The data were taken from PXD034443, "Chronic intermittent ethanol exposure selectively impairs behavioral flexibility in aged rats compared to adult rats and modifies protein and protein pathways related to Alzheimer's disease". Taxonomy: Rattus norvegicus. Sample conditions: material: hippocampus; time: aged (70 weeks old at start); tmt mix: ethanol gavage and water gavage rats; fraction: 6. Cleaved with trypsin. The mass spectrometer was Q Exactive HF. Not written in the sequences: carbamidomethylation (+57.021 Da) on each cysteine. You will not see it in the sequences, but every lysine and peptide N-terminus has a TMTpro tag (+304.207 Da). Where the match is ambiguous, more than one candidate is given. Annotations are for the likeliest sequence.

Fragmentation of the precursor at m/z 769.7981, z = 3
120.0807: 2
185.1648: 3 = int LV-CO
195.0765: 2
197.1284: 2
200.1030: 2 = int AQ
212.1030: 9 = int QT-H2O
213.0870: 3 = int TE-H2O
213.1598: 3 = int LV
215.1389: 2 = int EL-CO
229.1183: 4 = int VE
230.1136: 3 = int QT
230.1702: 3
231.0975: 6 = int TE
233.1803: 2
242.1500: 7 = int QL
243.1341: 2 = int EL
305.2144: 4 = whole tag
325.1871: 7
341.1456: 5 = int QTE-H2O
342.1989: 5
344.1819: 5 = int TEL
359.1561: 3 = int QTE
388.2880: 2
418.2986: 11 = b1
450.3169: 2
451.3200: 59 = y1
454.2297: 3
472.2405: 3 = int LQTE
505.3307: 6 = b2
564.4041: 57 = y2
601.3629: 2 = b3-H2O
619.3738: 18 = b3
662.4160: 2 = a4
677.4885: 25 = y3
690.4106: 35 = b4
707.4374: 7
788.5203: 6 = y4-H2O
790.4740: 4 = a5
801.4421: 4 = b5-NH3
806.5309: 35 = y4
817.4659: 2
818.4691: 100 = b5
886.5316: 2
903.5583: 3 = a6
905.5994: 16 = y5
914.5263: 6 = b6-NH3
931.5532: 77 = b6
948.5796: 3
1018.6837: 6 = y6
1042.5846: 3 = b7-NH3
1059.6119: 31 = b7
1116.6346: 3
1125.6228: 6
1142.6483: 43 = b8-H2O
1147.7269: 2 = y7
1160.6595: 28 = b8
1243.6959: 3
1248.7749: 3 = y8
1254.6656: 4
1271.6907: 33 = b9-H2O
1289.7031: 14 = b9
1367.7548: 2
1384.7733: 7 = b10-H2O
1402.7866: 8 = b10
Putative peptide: ISNAQLQTELVEILK - 0.99
Mods: only the fixed ones; Error: +0.8 ppm; Backbone bonds with an ion: 14 of 14; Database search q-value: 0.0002; Protein: Cullin-5 (Cul5, Q9JJ31); Location: 729-743; Neutral mass: 2306.372 Da